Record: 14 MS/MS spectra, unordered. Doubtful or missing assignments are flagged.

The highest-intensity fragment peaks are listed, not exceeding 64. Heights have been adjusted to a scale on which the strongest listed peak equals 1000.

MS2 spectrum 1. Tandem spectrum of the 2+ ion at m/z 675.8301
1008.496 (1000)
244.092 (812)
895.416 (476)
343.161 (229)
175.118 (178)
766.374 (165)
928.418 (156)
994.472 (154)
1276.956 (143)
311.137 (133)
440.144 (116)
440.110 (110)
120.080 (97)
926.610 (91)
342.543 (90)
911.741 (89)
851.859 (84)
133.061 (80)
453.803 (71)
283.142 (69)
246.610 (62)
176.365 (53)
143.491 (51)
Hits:
#1 DQVLEEVTFDR [very strong]
PTMs: none
Neutral mass: 1349.646 Da
Peak assignments:
mz,ion
120.080,immonium F
175.118,y1
244.092,b2
343.161,b3
766.374,y6
895.416,y7
1008.496,y8

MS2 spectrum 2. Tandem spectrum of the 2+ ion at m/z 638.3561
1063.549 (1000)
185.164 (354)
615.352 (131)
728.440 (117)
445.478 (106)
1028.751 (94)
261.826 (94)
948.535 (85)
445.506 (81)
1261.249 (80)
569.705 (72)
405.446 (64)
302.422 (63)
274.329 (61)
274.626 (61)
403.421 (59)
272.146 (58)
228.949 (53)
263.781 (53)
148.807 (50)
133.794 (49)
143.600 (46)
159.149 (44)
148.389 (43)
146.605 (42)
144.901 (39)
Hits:
#1 LVDGYLQQIAR [strong]
PTMs: none
Neutral mass: 1274.698 Da
Peak assignments:
mz,ion
185.164,a2
615.352,y5
728.440,y6
948.535,y8
1063.549,y9

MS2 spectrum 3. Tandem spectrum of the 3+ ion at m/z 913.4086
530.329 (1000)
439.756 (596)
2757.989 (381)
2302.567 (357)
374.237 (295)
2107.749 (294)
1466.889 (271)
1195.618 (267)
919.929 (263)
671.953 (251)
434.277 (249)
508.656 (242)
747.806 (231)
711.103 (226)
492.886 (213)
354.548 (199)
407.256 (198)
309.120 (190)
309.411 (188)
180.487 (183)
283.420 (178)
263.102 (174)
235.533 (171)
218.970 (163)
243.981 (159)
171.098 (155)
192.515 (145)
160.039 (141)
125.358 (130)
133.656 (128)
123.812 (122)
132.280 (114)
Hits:
#1 FDEPSVDDSEMQNDDSGNLIGVVQK [weak]
Neutral mass: 2737.204 Da
Peak assignments:
mz,ion
263.102,b2
374.237,y3
530.329,y5

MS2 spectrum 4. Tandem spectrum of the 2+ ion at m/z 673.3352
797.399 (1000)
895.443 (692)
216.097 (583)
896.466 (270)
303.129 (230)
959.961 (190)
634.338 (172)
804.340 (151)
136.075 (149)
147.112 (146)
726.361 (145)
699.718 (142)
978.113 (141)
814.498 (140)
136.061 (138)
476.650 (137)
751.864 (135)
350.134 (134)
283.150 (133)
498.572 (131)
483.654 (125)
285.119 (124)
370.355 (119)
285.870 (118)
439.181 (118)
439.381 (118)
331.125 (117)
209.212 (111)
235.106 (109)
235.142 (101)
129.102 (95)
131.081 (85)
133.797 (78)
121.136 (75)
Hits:
#1 TNSFVYSAETVK [very strong]
PTMs: none
Neutral mass: 1344.656 Da
Peak assignments:
mz,ion
129.102,y1-H2O
136.075,immonium Y
147.112,y1
216.097,b2
235.106,internal SF
285.119,b3-H2O
303.129,b3
634.338,y6
797.399,y7
896.466,y8

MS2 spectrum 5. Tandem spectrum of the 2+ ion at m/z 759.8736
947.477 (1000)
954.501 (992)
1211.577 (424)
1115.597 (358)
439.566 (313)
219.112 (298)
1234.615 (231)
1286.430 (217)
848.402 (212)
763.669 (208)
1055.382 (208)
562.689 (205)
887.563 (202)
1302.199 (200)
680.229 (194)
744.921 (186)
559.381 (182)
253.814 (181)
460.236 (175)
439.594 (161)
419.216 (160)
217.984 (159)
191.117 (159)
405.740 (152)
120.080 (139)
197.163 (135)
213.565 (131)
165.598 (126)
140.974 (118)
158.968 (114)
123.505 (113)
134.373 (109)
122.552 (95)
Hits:
#1 AFAQM[+15.9949]FQINYAAK [weak]
Neutral mass: 1517.733 Da
Peak assignments:
mz,ion
120.080,immonium F
191.117,a2
219.112,b2
954.501,y8

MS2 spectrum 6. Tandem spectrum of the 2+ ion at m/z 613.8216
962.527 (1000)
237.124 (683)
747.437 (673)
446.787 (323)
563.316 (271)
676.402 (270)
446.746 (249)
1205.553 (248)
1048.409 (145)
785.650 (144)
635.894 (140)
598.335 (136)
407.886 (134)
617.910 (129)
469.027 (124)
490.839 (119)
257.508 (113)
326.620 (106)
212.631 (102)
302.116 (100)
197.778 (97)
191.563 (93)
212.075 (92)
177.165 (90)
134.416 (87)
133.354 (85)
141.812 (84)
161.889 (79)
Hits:
#1 TYSQALLTSSR [strong]
PTMs: none
Neutral mass: 1225.629 Da
Peak assignments:
mz,ion
237.124,a2
563.316,y5
676.402,y6
747.437,y7
962.527,y9

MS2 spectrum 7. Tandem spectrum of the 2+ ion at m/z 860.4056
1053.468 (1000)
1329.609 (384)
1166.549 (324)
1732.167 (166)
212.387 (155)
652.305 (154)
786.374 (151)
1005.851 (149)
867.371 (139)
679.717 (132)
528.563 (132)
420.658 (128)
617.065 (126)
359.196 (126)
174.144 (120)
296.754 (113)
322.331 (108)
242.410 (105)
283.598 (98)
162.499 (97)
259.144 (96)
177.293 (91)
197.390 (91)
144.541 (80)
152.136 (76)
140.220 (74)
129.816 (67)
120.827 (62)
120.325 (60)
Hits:
#1 FGSVYLGSQEETSSTK [strong]
PTMs: none
Neutral mass: 1718.797 Da
Peak assignments:
mz,ion
652.305,y6
1053.468,y10
1166.549,y11
1329.609,y12

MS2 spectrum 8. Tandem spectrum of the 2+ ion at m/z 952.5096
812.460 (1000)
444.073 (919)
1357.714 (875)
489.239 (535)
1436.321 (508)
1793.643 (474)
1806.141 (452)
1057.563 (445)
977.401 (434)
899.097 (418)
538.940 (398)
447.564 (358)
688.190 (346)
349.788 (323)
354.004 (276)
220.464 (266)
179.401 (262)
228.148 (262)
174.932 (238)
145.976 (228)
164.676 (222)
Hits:
#1 AIYSIADISGTPLIEGQR [weak]
Neutral mass: 1903.005 Da
Peak assignments:
mz,ion
489.239,y4
812.460,y7
1057.563,y10

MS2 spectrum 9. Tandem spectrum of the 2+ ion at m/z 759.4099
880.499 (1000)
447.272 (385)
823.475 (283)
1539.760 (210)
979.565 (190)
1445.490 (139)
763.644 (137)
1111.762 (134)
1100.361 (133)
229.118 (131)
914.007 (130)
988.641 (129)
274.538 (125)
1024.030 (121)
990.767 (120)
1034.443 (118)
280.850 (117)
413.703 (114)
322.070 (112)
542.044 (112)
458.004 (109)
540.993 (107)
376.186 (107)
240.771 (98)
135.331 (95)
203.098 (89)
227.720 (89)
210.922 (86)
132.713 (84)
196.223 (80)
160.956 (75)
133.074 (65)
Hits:
#1 DLFYVGPNNLPIR [strong]
PTMs: none
Neutral mass: 1516.805 Da
Peak assignments:
mz,ion
229.118,b2
376.186,b3
823.475,y7
880.499,y8
979.565,y9

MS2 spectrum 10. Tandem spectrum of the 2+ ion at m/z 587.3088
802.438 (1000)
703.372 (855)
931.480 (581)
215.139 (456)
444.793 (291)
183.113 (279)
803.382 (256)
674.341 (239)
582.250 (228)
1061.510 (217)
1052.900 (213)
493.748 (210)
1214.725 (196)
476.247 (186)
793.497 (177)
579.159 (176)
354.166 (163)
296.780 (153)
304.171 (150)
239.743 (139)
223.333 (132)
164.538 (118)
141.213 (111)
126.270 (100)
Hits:
#1 ELEVQVQNSK [strong]
PTMs: none
Neutral mass: 1172.603 Da
Peak assignments:
mz,ion
215.139,a2
354.166,b3-H2O
476.247,y4
703.372,y6
802.438,y7
931.480,y8

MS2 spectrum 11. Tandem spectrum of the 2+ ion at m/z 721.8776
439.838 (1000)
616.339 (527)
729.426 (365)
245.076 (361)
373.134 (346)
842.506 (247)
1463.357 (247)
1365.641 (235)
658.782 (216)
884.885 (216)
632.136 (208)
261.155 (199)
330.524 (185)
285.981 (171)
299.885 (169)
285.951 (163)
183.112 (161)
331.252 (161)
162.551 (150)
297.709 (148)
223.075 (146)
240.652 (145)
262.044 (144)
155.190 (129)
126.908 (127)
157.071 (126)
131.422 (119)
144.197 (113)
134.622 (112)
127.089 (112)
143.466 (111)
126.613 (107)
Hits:
#1 EVDEQILNIQNK [strong]
PTMs: none
Neutral mass: 1441.741 Da
Peak assignments:
mz,ion
261.155,y2
616.339,y5
729.426,y6
842.506,y7

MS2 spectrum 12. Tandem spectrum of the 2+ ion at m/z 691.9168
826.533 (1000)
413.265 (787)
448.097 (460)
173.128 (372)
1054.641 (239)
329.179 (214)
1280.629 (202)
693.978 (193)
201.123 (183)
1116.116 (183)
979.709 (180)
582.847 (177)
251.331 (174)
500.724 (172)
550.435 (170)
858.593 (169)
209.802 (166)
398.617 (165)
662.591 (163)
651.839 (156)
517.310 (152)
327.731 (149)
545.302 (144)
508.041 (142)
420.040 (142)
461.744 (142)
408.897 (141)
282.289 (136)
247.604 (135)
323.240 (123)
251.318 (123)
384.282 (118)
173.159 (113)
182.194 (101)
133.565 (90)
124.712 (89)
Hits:
#1 SIQLDPVGVLTLK [strong]
PTMs: none
Neutral mass: 1381.819 Da
Peak assignments:
mz,ion
173.128,a2
201.123,b2
329.179,b3
582.847,y11-H2O++
826.533,y8
1054.641,y10

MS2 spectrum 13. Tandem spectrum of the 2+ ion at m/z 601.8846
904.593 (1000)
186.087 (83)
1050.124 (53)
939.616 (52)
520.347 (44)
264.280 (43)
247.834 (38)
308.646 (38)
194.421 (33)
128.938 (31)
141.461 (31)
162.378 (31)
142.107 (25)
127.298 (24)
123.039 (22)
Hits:
#1 ANLPPLLVPLR [weak]
Neutral mass: 1201.755 Da
Peak assignments:
mz,ion
186.087,b2
520.347,internal PPLLV
904.593,y8

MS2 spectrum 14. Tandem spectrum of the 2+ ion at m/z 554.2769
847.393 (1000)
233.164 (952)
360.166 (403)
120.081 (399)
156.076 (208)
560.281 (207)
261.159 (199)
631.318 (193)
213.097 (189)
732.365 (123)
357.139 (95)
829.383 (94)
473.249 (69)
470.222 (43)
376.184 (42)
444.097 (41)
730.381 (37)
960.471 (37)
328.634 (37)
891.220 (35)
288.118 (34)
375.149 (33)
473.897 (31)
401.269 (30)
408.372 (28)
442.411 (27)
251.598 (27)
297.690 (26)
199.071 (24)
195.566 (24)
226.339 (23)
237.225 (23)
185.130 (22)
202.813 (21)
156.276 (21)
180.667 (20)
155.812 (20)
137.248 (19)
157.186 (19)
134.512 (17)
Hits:
#1 FLRGDEENK [moderate]
Neutral mass: 1106.539 Da
Peak assignments:
mz,ion
120.081,immonium F
233.164,a2
261.159,b2
829.383,b7-H2O
847.393,b7
960.471,y8

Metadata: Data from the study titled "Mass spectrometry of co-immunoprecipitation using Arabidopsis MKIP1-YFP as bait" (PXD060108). The sample was taken from Arabidopsis thaliana. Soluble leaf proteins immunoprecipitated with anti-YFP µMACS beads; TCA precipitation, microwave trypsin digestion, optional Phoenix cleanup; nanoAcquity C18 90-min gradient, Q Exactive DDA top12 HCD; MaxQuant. Proteolysis: trypsin. Data were collected on Q Exactive. Fragment peaks have been charge-reduced to 1+ wherever their charge could be determined.